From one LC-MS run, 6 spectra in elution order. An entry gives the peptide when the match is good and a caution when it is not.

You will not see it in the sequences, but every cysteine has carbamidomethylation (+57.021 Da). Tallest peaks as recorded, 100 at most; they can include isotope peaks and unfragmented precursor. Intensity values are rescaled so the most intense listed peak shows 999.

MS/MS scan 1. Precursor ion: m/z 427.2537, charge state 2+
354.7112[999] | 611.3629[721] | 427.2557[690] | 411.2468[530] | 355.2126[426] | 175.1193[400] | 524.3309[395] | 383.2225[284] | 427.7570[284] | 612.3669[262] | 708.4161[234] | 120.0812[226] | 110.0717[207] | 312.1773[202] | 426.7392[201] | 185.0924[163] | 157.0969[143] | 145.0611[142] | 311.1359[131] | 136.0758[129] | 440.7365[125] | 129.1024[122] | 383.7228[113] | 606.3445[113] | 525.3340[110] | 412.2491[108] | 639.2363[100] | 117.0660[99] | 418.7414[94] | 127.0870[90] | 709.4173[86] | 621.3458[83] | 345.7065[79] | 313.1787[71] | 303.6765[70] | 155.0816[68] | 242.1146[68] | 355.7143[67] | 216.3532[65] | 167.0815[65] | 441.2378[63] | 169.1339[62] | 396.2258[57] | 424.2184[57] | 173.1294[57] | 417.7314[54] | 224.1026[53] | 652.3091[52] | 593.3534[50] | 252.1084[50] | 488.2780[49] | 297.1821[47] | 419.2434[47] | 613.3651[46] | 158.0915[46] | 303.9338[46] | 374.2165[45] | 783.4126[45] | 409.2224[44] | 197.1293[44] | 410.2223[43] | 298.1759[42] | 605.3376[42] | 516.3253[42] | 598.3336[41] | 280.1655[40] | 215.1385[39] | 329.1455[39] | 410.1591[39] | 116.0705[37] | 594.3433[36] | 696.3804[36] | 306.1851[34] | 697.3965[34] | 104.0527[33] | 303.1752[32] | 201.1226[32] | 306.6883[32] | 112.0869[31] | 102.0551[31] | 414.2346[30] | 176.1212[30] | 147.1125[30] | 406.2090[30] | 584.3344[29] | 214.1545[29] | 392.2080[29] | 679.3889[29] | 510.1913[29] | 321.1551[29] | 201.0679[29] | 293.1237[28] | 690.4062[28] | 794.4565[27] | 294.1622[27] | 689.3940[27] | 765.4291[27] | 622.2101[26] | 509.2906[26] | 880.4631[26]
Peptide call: none found

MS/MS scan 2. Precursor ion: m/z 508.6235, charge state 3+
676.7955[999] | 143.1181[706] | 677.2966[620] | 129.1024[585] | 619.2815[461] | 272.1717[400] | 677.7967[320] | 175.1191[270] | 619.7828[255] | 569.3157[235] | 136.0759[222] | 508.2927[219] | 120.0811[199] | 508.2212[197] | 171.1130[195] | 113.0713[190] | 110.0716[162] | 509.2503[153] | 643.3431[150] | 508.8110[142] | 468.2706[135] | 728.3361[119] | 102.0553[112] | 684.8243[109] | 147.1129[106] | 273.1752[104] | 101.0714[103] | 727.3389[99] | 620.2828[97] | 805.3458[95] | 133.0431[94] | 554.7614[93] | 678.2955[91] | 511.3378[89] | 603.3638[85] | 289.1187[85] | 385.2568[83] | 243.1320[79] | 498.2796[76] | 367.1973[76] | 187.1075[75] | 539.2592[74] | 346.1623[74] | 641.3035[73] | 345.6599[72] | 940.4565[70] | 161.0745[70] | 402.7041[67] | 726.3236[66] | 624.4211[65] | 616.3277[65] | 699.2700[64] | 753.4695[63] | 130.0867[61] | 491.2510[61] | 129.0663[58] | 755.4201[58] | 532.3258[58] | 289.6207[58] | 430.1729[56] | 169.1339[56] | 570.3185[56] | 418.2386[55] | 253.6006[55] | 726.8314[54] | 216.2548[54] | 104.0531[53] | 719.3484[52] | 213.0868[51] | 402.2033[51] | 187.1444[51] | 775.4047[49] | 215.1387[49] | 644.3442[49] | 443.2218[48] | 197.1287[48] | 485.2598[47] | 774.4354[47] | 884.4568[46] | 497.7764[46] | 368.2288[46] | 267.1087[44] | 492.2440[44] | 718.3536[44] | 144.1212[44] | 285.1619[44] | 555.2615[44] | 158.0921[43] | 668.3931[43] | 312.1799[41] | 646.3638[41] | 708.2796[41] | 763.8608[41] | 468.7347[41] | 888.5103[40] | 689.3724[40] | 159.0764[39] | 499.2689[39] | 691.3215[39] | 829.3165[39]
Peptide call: IKGIVEESVTGVHR
Confidence in the match: 0.90
Not ruled out: none
Bond coverage: 7 of 13
Fragment assignments:
175.1191 y1
569.3157 y5
110.0716 immonium H
468.2706 y4
102.0553 immonium E
755.4201 y7
570.3185 y5 isotope
884.4568 y8
285.1619 y5++
158.0921 y1-NH3
668.3931 y6
312.1799 y2

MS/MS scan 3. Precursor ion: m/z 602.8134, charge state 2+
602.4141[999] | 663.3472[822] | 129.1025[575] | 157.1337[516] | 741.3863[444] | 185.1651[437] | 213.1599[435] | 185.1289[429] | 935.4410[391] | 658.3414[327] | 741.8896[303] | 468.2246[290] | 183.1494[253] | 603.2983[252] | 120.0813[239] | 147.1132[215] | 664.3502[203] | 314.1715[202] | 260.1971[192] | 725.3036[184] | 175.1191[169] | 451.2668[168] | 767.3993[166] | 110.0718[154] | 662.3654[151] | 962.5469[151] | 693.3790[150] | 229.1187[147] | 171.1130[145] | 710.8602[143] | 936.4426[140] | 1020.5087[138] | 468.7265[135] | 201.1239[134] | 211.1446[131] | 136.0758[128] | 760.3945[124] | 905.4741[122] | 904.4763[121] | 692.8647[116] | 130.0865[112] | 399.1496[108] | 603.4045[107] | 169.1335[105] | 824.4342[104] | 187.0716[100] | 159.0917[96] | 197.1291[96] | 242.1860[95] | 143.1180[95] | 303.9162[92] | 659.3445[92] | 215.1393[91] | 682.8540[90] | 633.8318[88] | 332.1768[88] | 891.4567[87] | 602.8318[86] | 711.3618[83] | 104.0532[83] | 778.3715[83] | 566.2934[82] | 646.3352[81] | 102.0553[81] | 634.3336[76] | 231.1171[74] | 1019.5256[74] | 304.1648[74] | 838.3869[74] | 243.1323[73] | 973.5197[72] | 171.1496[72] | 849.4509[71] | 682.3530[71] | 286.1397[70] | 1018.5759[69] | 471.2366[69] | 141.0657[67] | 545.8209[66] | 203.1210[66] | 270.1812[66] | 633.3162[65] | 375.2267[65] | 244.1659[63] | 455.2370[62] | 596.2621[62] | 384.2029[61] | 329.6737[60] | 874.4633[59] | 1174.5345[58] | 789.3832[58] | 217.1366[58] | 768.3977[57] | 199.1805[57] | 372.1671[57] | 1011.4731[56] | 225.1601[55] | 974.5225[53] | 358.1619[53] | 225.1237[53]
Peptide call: GLVPIECFNR
Confidence in the match: 0.85
Not ruled out: none
Bond coverage: 6 of 9
Fragment assignments:
935.4410 y7
468.2246 y7++
120.0813 immonium F
725.3036 y5
175.1191 y1
171.1130 b2
936.4426 y7 isotope
468.7265 y7++ isotope
242.1860 a3
143.1180 a2
102.0553 immonium E
838.3869 y6
270.1812 b3
596.2621 y4

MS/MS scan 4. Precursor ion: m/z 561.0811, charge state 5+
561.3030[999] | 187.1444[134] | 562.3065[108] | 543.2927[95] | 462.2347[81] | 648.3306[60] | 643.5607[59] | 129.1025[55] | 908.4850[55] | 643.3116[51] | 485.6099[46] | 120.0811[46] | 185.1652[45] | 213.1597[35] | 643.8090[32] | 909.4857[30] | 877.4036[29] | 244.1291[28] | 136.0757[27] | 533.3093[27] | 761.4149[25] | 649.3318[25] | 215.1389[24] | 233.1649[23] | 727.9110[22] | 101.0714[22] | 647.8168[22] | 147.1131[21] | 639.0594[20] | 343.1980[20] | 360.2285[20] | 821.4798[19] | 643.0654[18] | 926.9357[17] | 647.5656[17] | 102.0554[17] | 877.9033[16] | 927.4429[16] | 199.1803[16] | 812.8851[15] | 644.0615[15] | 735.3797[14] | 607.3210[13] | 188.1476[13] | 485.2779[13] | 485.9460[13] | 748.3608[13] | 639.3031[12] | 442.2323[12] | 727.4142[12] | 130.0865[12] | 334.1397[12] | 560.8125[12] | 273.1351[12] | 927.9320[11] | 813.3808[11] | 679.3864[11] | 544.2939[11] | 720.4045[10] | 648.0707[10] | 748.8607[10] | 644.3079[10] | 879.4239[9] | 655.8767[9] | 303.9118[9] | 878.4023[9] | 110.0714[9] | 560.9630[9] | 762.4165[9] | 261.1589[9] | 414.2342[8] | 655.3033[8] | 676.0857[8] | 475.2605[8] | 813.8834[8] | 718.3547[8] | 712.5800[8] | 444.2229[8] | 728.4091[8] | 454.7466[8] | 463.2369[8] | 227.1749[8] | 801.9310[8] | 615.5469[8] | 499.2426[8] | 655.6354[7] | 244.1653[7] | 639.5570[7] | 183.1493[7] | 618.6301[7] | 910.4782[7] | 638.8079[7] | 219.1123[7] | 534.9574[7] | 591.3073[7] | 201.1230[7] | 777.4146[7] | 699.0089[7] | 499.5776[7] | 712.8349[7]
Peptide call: TIQDHLLQVEESKDQMEKEMLEK
Confidence in the match: 0.90
Not ruled out: none
Bond coverage: 9 of 22
Fragment assignments:
187.1444 a2
129.1025 y1-H2O
877.4036 y14++
215.1389 b2
101.0714 immonium Q
147.1131 y1
343.1980 b3
926.9357 y15++
102.0554 immonium E
877.9033 y14++ isotope
927.4429 y15++ isotope
812.8851 y13++
188.1476 a2 isotope
748.3608 y12++
130.0865 y1-NH3
813.3808 y13++ isotope
748.8607 y12++ isotope
878.4023 y14++ 2nd isotope
110.0714 immonium H
475.2605 b8++
813.8834 y13++ 2nd isotope
718.3547 b18+++
499.2426 y12+++
777.4146 y6
499.5776 y12+++ isotope

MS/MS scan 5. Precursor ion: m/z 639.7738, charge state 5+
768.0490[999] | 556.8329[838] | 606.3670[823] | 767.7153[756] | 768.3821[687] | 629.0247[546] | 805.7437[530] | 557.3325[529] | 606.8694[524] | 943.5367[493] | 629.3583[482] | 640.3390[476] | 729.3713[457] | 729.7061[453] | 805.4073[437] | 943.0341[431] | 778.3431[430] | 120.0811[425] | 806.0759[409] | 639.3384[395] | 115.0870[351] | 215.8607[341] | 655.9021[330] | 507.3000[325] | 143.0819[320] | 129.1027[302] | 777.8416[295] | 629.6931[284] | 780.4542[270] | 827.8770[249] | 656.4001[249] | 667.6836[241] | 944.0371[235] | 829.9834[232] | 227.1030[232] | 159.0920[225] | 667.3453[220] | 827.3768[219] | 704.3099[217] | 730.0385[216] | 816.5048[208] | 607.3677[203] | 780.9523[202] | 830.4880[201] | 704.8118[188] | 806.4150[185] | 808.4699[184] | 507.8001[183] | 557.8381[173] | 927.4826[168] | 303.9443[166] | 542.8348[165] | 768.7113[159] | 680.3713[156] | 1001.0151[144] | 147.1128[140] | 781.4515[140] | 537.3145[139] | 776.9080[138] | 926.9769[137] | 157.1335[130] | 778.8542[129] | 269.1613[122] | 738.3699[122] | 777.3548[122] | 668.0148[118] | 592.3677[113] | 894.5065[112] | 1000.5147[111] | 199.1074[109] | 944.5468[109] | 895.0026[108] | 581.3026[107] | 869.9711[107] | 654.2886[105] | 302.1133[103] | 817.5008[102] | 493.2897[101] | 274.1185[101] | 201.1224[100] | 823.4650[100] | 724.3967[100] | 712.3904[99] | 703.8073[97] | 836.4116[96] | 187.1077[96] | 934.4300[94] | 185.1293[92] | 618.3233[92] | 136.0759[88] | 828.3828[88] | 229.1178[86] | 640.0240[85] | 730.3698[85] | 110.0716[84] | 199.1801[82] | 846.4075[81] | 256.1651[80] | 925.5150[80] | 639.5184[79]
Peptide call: LLHKGHEVVVVVPEVSWQLTKPLNFVVK
Confidence in the match: 0.99
Not ruled out: none
Bond coverage: 9 of 27
Fragment assignments:
556.8329 b10++
606.3670 y5
629.0247 y16+++
557.3325 b10++ isotope
943.5367 y16++ isotope
629.3583 y16+++ isotope
943.0341 y16++
120.0811 immonium F
655.9021 b12++
507.3000 b9++
129.1027 y1-H2O
629.6931 y16+++ 2nd isotope
780.4542 y13++
656.4001 b12++ isotope
944.0371 y16++ 2nd isotope
829.9834 y14++
159.0920 immonium W
816.5048 y7
607.3677 y5 isotope
780.9523 y13++ isotope
830.4880 y14++ isotope
507.8001 b9++ isotope
557.8381 b10++ 2nd isotope
147.1128 y1
781.4515 y13++ 2nd isotope
894.5065 y15++
944.5468 y16++ 3rd isotope
895.0026 y15++ isotope
817.5008 y7 isotope
110.0716 immonium H
199.1801 a2

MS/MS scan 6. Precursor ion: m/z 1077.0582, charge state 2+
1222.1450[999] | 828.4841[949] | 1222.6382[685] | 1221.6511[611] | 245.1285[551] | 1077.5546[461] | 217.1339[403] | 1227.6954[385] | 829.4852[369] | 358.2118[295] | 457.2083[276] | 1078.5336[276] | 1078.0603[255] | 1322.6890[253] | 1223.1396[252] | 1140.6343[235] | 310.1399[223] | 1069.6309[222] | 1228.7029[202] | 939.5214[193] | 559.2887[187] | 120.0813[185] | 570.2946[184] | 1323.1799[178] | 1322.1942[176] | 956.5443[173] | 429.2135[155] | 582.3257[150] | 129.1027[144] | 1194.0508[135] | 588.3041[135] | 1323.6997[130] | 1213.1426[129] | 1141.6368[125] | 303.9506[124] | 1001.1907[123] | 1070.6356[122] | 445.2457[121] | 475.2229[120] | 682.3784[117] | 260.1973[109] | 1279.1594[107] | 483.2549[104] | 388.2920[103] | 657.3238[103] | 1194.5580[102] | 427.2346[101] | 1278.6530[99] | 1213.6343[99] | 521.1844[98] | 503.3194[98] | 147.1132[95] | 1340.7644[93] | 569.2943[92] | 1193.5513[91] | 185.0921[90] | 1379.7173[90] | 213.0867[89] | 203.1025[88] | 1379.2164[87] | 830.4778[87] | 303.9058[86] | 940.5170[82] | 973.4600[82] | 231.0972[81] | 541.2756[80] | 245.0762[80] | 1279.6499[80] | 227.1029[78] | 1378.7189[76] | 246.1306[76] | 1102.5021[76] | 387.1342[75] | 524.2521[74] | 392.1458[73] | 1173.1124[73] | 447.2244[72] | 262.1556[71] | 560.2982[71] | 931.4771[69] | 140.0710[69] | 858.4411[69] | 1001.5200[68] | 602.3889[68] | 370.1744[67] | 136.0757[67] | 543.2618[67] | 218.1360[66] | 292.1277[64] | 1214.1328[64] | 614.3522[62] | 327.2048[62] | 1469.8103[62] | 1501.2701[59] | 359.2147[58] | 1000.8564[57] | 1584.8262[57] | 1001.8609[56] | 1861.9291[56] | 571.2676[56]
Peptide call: no reliable match

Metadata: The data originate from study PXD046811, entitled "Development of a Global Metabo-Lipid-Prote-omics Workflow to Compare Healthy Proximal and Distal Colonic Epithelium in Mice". The biological material was derived from Mus musculus. For digestion, trypsin was used. Instrument used: Q Exactive HF-X. Fragmentation used: HCD.